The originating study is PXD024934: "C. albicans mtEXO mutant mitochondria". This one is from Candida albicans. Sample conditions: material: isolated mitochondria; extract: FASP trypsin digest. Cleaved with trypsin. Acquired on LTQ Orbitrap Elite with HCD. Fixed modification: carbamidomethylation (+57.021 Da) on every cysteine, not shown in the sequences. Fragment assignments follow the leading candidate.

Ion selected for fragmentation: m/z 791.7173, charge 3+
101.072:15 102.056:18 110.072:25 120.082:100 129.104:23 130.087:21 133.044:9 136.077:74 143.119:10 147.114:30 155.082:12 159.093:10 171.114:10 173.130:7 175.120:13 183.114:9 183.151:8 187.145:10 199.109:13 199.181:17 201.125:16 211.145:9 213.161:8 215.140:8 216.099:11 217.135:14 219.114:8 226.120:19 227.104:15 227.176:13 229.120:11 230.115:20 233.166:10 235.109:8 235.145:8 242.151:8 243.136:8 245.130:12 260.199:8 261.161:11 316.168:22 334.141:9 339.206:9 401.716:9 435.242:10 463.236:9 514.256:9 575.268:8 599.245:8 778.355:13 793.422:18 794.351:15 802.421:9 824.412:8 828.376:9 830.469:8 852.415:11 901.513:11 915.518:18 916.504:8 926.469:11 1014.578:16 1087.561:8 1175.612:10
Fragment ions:
- 101.072: imm(Q)
- 102.056: imm(E)
- 120.082: imm(F)
- 129.104: y1-H2O
- 130.087: y1-NH3
- 133.044: imm(C(cam))
- 147.114: y1
- 199.181: a2
- 227.176: b2
- 260.199: y2
- 916.504: b8
- 926.469: y7
Interpretation: ILCAFTLPEGSEEDFQEFLK 90%
Monoisotopic mass: 2372.1246 Da | Share of listed intensity explained: 29% | Bond coverage: 5 of 19 | Source protein: Threonine dehydratase (ILV1, Q59P56) | Protein's organism: Candida albicans | Precursor neutral mass: 2372.130 Da | Residues the ladder does not order: C3-P8, E9-E13, D14-F18